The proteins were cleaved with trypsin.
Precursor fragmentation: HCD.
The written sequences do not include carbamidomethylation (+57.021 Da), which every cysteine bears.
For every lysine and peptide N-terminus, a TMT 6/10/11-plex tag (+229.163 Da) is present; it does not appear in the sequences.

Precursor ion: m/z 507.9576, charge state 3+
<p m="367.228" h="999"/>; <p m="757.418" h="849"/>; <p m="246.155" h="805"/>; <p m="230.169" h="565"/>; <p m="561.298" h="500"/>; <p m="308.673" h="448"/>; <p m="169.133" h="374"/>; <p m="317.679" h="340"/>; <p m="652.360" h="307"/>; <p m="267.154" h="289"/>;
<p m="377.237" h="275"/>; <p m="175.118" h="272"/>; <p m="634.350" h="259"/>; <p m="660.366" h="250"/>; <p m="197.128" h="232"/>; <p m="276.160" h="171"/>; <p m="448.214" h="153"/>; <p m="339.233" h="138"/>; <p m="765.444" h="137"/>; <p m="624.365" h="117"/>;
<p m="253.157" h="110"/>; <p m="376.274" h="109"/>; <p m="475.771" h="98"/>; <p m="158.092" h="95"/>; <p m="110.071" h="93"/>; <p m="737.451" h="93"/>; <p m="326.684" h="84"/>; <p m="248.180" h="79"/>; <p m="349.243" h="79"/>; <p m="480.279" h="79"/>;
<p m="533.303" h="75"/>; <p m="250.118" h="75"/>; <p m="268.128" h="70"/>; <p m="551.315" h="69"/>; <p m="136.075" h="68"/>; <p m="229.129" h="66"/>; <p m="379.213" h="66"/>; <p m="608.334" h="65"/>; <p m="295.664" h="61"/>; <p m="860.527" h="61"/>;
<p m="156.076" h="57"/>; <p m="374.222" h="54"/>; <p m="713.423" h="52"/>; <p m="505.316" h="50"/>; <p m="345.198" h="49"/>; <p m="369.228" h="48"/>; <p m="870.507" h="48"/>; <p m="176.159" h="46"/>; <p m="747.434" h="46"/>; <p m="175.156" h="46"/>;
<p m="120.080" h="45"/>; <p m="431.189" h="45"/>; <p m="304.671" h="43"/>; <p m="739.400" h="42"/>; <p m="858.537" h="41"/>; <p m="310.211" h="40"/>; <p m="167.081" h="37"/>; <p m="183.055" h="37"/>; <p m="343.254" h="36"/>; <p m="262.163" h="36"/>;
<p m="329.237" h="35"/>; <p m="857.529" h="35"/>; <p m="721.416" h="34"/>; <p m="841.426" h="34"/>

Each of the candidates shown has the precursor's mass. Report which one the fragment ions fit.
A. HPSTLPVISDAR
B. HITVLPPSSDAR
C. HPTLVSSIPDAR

A, HPSTLPVISDAR.

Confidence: high, 99%
Explained peaks:
110.071 → imm. H
158.092 → y1-NH3
169.133 → internal-PV-CO
175.118 → y1
197.128 → internal-PV
229.129 → y2-NH3
230.169 → tag ion
246.155 → y2
267.154 → b3-H2O++
276.160 → b3++
310.211 → internal-LPV
317.679 → b4-H2O++
326.684 → b4++
339.233 → a1
367.228 → b1
374.222 → b5-H2O++
379.213 → y7++
431.189 → y4-NH3
448.214 → y4
533.303 → b3-H2O
551.315 → b3
561.298 → y5
624.365 → a4
634.350 → b4-H2O
652.360 → b4
660.366 → y6
737.451 → a5
747.434 → b5-H2O
757.418 → y7
765.444 → b5
870.507 → y8